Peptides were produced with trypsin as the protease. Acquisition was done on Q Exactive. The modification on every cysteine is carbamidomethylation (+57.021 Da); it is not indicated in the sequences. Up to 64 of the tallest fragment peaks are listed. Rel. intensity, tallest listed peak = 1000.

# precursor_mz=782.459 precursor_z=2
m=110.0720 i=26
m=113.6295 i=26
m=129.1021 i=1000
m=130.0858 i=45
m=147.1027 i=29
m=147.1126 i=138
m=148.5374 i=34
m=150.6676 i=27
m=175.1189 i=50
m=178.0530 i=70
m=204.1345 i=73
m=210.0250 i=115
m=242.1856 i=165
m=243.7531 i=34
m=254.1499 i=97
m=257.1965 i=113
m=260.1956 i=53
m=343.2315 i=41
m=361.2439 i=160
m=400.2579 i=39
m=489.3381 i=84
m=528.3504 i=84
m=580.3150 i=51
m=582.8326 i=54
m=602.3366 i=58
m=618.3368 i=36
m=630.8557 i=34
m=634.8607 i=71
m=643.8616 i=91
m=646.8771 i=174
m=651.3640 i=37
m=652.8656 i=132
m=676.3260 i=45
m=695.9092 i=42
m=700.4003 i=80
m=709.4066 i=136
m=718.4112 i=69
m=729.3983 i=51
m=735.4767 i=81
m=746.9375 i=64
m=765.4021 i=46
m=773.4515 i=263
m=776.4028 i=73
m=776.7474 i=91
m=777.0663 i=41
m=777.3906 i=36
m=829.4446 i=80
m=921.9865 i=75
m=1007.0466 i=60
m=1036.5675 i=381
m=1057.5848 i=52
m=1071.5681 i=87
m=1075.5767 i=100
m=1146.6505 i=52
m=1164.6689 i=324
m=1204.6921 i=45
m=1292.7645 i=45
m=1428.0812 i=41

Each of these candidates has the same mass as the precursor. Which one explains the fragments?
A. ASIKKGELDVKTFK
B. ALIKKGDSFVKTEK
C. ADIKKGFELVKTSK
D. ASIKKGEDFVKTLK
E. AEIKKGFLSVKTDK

It is D, ASIKKGEDFVKTLK. Counting the matched b and y ions gives 10 for A, 3 for B, 3 for C, 18 for D and 3 for E.

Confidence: very strong, 99%
What each peak is:
147.1126 → y1
260.1956 → y2
361.2439 → y3
489.3381 → y4
735.4767 → y6
1036.5675 → y9
1164.6689 → y10
582.8326 → y10^2
1292.7645 → y11
646.8771 → y11^2
746.9375 → y13^2
400.2579 → b4
528.3504 → b5
829.4446 → b8
1075.5767 → b10
602.3366 → b11^2
652.8656 → b12^2
709.4066 → b13^2
129.1021 → y1-H2O
130.0858 → y1-NH3
242.1856 → y2-H2O
343.2315 → y3-H2O
1146.6505 → y10-H2O
254.1499 → b3-H2O
1057.5848 → b10-H2O
643.8616 → b12-H2O^2
700.4003 → b13-H2O^2
773.4515 → parent-H2O^2
257.1965 → int. KK